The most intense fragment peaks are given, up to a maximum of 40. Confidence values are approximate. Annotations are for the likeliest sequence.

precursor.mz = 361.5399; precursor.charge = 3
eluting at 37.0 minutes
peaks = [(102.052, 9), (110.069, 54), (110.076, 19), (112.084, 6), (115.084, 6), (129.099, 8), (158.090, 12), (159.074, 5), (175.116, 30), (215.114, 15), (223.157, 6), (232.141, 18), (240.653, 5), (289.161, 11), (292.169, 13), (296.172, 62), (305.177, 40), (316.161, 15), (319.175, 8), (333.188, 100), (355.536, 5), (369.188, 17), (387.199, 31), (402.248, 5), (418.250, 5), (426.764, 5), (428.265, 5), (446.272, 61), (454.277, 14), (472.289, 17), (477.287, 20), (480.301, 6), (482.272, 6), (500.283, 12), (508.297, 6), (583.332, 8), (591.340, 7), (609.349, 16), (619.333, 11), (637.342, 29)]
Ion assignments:
232.141  y2
333.188  y3
446.272  y4
583.332  y5
292.169  y5++
426.764  y7++
477.287  y8++
387.199  b3
500.283  b4
637.342  b5
319.175  b5++
215.114  y2-NH3
316.161  y3-NH3
428.265  y4-H2O
418.250  y7-NH3++
369.188  b3-H2O
482.272  b4-H2O
619.333  b5-H2O
472.289  a4
609.349  a5
355.536  precursor-H2O+++
508.297  int. TRLH
Possible identities:
  ETRLHITGR (prob. 99%)
Modified residues: none; Formula: C45H79N17O14; Monoisotopic mass: 1081.5992 Da; Precursor mass error: -1.3 ppm; Backbone bonds with an ion: 7 of 8; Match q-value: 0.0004; Source protein: NEDD8 ultimate buster 1 (NUB1, Q9Y5A7); Neutral mass: 1081.598 Da; Order not fixed by the main ion series: G8-R9

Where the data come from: The sample was obtained from Homo sapiens. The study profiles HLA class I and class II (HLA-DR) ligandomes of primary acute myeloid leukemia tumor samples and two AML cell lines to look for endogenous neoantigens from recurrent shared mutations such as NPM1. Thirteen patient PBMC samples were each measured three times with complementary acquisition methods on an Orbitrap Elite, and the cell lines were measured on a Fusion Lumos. Experimental condition: material: peripheral blood mononuclear cells; clinical group: acute myeloid leukemia; extract: HLA-bound peptides (immunoprecipitation). The spectra come from peptides that were not subjected to protease digestion. Fragmentation was done with HCD.